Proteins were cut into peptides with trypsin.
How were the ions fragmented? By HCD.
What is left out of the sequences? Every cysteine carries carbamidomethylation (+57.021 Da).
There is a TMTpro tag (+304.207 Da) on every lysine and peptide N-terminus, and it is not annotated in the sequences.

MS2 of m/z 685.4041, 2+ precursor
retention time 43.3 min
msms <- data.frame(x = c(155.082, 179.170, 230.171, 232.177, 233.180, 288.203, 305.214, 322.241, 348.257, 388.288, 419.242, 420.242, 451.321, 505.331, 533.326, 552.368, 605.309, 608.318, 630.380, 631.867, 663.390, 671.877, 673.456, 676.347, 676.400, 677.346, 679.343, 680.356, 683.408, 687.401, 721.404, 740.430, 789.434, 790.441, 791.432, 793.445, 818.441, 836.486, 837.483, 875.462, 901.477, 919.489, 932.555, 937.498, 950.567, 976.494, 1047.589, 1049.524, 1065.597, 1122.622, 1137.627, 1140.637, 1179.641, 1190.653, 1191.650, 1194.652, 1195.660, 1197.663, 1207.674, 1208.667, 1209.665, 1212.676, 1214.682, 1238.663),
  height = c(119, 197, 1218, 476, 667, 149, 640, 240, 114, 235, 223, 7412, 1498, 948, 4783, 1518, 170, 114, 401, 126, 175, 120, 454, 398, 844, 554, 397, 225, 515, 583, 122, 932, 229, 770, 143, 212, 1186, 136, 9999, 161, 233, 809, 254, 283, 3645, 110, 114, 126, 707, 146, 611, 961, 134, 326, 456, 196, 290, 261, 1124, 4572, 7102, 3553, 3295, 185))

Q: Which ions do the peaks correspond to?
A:
y1 +K	451.321
y2 +T	552.368
y3 +M	683.408
y4 +G	740.430
y5 +P	837.483
y5^2	419.242
y6 +L	950.567
b1 +D	420.242
b2 +L	533.326
b3 +P	630.380
b4 +G	687.401
b5 +M	818.441
b6 +T	919.489
y6-H2O	932.555
b6-H2O	901.477
a2	505.331
a5	790.441
precursor-H2O^2	676.400
PG internal	155.082
intact tag	305.214

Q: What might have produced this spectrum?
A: DLPGMTK (99%)

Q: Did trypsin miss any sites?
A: Count: 0.

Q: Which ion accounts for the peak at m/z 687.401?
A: Assignment for m/z 687.401: b4, i.e. the first 4 residues (DLPG), charge 1+.

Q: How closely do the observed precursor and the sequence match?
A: Using the theoretical m/z of 685.4039, one obtains an error of +0.3 ppm.